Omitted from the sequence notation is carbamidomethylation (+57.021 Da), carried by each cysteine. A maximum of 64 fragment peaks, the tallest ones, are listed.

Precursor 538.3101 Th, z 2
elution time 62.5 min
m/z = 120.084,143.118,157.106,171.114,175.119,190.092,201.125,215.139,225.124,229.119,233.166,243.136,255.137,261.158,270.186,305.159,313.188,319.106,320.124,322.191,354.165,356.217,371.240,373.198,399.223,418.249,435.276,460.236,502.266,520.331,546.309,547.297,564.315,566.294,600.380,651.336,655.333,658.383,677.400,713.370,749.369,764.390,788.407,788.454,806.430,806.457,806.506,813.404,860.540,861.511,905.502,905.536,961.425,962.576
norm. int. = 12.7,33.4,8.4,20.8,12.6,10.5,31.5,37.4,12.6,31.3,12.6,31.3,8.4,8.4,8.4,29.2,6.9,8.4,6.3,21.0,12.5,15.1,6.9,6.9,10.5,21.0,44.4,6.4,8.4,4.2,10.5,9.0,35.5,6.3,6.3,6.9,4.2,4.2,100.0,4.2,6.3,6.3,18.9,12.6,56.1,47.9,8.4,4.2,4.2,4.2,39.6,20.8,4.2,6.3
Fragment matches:
| m/z | ion |
|---|---|
| 120.084 | immonium F |
| 143.118 | a2 |
| 171.114 | b2 |
| 175.119 | y1 |
| 201.125 | internal VE-CO |
| 215.139 | internal EI-CO |
| 225.124 | internal EI-H2O |
| 229.119 | internal VE |
| 233.166 | internal LF-CO |
| 243.136 | internal EI |
| 261.158 | internal LF |
| 270.186 | b3 |
| 305.159 | y2-NH3 |
| 322.191 | y2 |
| 356.217 | internal IEL |
| 399.223 | b4 |
| 418.249 | y3-NH3 |
| 435.276 | y3 |
| 546.309 | y4-H2O |
| 547.297 | y4-NH3 |
| 564.315 | y4 |
| 677.400 | y5 |
| 806.430 | y6 |
| 905.502 | y7 |
Top hit: GLVEIELFR
Certainty: very high
Mods: none | Chemical formula: C50H82N12O14 | Calculated monoisotopic mass: 1074.6073 Da | Intensity explained: 70% | Cleavages seen: 7 of 8 | Neutral mass: 1074.606 Da | Residues whose order the peaks leave open: G1-L2

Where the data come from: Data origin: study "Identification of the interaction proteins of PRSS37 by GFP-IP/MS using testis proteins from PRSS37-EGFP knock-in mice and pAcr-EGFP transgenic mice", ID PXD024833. The sample comes from Mus musculus. The study seeks interaction partners of the testis serine protease PRSS37. GFP immunoprecipitations from testis lysates of PRSS37-EGFP knock-in heterozygous mice (three) were compared with those from pAcr-EGFP transgenic mice (three), which served as negative controls for nonspecific binding to anti-GFP beads. Sample conditions: material: testis; genotype: PRSS37-EGFP knock-in heterozygous; extract: anti-GFP immunoprecipitation. Protease used: trypsin. MS/MS acquired on TripleTOF 5600.